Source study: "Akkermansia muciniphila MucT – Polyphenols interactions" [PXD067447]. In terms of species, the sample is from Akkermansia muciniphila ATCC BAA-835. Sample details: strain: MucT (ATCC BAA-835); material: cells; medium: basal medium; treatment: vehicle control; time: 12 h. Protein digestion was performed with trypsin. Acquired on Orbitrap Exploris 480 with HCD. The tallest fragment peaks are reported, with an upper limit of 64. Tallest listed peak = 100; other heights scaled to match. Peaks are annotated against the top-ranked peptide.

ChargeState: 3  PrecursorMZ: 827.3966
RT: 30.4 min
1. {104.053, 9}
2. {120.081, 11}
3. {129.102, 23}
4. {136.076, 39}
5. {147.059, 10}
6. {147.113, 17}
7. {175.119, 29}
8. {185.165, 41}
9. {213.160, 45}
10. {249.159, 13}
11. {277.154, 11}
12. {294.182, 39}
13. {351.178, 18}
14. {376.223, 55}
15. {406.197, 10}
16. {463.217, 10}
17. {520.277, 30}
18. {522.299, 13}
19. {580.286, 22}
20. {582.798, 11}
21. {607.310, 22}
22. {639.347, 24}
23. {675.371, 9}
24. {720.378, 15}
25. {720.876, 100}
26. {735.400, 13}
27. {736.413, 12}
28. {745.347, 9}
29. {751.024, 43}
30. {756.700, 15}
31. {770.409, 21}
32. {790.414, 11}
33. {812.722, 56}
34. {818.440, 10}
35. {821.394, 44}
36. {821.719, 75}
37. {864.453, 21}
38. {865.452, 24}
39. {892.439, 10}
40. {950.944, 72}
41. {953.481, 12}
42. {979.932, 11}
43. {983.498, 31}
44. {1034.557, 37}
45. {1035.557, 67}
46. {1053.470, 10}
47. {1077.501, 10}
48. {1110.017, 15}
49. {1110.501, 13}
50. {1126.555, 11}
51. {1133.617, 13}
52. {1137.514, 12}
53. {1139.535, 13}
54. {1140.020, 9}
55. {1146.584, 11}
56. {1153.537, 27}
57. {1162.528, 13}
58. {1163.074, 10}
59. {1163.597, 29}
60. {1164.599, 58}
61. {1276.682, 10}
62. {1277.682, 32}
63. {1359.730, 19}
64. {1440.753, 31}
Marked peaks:
175.119 y1+
522.299 y4+
950.944 y15++
756.700 y19+++
580.286 b6+
892.439 b9+
1137.514 b11+
979.932 b17++
1053.470 b18++
1110.017 b19++
1153.537 b20++
790.414 y6-NH3+
953.481 y7-NH3+
1077.501 y18-NH3++
821.394 parent-H2O+++
821.719 parent-NH3+++
104.053 imm M
120.081 imm F
136.076 imm Y
Leading candidate: (pyro)-QTPGGRPTNMNMNQYREFLSR (90%)
Elemental formula: C104H162N34O33S2 | Matched intensity: 28% | Source protein: PA14 domain-containing protein (Amuc_1246, B2URI6) | Protein's organism: Akkermansia muciniphila